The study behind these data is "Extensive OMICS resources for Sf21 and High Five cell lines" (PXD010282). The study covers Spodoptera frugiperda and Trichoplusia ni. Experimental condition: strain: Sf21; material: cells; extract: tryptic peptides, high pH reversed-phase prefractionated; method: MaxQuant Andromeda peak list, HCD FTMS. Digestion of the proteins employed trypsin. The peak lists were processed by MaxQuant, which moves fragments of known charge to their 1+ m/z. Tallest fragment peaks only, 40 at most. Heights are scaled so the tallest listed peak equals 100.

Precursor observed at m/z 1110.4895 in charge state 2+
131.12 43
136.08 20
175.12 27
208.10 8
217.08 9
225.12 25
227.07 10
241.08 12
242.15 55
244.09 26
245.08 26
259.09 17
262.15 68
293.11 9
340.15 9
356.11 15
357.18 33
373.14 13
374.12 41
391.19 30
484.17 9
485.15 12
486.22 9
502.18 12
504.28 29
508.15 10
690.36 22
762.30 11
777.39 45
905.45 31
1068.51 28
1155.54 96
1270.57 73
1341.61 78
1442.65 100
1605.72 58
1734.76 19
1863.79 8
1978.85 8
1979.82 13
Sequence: LQDEEYTADSYQSWLESR [99%]
Calculated mass: 2218.9655 Da
Intensity explained: 90%
Backbone bonds with an ion: 16 of 17
Stretches of unproven order: L1-Q2
Peak identities:
136.08,Y immonium
175.12,y1
217.08,internal-ES
225.12,b2-NH3
227.07,internal-DE-H2O
241.08,internal-EE-H2O
242.15,b2
244.09,internal-QD
245.08,internal-DE
259.09,internal-EE
262.15,y2
293.11,internal-EY
340.15,b3-NH3
356.11,internal-DEE-H2O
357.18,b3
373.14,internal-QDE
374.12,internal-DEE
391.19,y3
486.22,b4
502.18,internal-QDEE
504.28,y4
690.36,y5
777.39,y6
905.45,y7
1068.51,y8
1155.54,y9
1270.57,y10
1341.61,y11
1442.65,y12
1605.72,y13
1734.76,y14
1863.79,y15